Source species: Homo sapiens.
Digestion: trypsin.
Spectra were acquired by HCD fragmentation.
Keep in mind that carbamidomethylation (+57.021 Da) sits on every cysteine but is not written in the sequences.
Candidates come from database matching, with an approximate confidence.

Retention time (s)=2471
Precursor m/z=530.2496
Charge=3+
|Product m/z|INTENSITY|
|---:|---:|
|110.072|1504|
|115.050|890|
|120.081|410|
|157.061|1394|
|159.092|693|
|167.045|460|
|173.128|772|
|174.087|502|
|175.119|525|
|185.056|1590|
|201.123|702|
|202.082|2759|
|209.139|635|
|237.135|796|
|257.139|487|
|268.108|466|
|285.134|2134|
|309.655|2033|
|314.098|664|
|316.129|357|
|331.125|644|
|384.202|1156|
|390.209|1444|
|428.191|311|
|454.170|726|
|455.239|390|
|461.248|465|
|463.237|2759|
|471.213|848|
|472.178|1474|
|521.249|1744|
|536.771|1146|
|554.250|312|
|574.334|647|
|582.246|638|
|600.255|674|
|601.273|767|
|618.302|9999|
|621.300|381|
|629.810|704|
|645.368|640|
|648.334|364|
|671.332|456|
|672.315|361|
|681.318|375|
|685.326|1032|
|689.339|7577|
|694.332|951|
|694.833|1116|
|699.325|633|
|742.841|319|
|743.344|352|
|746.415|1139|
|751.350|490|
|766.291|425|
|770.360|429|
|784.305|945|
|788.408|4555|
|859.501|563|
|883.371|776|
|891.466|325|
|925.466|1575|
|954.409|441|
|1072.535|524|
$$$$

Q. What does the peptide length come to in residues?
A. A total of 13 residues.

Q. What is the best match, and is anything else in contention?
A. SNEWFHVAPMNTR
Probability correct: 99%

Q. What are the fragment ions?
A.
- 618.302: y5
- 689.339: y6
- 788.408: y7
- 202.082: b2
- 463.237: y8^2
- 285.134: FH internal
- 309.655: y5^2
- 521.249: y4
- 185.056: b2-NH3
- 925.466: y8
- 110.072: imm(H)
- 390.209: y3
- 384.202: FHV internal
- 536.771: y9^2
- 694.833: y11^2 M+1
- 685.326: y11-H2O^2
- 694.332: y11^2
- 784.305: b6-NH3
- 471.213: WFH internal
- 237.135: HV internal
- 883.371: b7-NH3
- 601.273: y5-NH3
- 629.810: y10^2
- 159.092: imm(W)
- 600.255: EWFH internal
- 314.098: b3-NH3
- 331.125: b3
- 209.139: HV-CO internal
- 175.119: y1
- 1072.535: y9
- 174.087: a2
- 751.350: y12^2
- 257.139: FH-CO internal
- 671.332: y6-H2O
- 954.409: b8-NH3
- 120.081: imm(F)
- 455.239: FHVA internal
- 621.300: y10-NH3^2
- 672.315: y6-NH3
- 316.129: EW internal
- 743.344: y12-NH3^2 M+1
- 742.841: y12-NH3^2

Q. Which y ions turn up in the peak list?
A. y1, y3, y4, y5, y6, y7, y8, y9, y10, y11 and y12.

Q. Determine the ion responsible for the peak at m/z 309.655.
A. At m/z 309.655: y5^2, corresponding to the last 5 residues (PMNTR), charge 2+.

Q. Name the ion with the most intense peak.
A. Ion: y5. m/z: 618.302. Corresponds to the last 5 residues (PMNTR), charge 1+.